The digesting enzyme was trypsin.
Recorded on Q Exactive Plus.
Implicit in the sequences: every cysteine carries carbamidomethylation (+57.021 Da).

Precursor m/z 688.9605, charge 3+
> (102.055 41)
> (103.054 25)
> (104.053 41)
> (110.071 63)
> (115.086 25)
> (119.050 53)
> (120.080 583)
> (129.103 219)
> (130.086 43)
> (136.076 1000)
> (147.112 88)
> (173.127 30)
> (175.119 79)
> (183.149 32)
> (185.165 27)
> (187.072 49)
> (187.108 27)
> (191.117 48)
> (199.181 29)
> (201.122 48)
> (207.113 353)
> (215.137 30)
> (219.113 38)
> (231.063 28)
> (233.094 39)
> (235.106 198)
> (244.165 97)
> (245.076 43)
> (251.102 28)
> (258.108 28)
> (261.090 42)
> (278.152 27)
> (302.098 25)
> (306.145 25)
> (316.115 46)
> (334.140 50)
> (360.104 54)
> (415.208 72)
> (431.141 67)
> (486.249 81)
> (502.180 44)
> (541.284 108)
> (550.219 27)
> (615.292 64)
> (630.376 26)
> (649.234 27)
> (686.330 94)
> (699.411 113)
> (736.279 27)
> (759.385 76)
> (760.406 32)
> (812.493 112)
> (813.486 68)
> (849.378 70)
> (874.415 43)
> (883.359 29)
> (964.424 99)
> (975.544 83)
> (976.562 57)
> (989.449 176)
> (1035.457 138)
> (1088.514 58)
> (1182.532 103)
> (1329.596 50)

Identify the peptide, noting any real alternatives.
YAADEDAFFADYAEAHMK
Est. probability: 99%

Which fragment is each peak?
136.076 -> imm. Y | 120.080 -> imm. F | 207.113 -> a2 | 129.103 -> y1-18 | 235.106 -> b2 | 1035.457 -> y9 | 1182.532 -> y10 | 964.424 -> y8 | 686.330 -> y6 | 147.112 -> y1 | 486.249 -> y4 | 415.208 -> y3 | 849.378 -> y7 | 431.141 -> ADED internal | 615.292 -> y5 | 110.071 -> imm. H | 360.104 -> DED internal | 1329.596 -> y11 | 334.140 -> DAF internal | 187.072 -> AD internal | 191.117 -> AF-28 internal | 316.115 -> ADE internal | 245.076 -> DE internal | 130.086 -> y1-17 | 104.053 -> imm. M | 102.055 -> imm. E | 219.113 -> AF internal | 883.359 -> b8 | 258.108 -> AAD internal | 278.152 -> y2 | 736.279 -> b7 | 550.219 -> b5 | 306.145 -> b3

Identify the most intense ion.
The peak at m/z 136.076 belongs to imm. Y, i.e. the immonium ion of tyrosine.

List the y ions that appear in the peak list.
y1, y2, y3, y4, y5, y6, y7, y8, y9, y10 and y11.